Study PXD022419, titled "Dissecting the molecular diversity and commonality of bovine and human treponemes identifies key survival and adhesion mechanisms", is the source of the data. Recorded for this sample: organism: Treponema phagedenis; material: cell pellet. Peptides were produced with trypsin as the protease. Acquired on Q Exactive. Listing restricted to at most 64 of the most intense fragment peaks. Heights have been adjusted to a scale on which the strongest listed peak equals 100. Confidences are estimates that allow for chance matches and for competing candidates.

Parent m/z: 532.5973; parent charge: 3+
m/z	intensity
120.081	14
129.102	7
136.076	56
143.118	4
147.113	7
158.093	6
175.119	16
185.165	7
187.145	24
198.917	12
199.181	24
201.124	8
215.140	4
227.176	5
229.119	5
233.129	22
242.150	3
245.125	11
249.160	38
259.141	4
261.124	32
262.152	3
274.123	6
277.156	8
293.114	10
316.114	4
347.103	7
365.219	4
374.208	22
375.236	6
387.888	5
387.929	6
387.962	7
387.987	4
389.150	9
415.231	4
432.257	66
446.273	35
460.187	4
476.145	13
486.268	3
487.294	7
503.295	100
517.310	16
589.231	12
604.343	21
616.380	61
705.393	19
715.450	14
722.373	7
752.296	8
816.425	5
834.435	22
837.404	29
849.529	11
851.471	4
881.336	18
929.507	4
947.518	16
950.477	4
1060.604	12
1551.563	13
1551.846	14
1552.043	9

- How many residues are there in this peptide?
  14 residues.

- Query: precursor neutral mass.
  1594.770 Da. Working: subtract the proton mass 1.00728 from the m/z, then multiply by 3.

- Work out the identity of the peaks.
  Y immonium (136.076), y1-NH3 (158.093), y1 (175.119), LS internal (201.124), EV internal (229.119), LAG internal (242.150), y2-NH3 (245.125), y2 (262.152), b2 (274.123), EY internal (293.114), DAE internal (316.114), C[Carbamidomethyl]DA internal (347.103), y3 (375.236), b3 (389.150), y4-NH3 (415.231), y4 (432.257), b4 (460.187), C[Carbamidomethyl]DAE internal (476.145), y5-NH3 (486.268), y5 (503.295), b5 (589.231), y6 (616.380), y7 (715.450), b6 (752.296), b7 (881.336)

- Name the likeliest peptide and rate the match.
  LC[Carbamidomethyl]DAEYEVLAGLSR
Chance of being right: 99%
Looks chimeric with: YIPYIIETSAGLTR [z=3] - b2 (277.156), b3 (374.208), y4 (446.273), y5 (517.310), y6 (604.343), y7 (705.393), y8 (834.435), y9 (947.518), y10 (1060.604)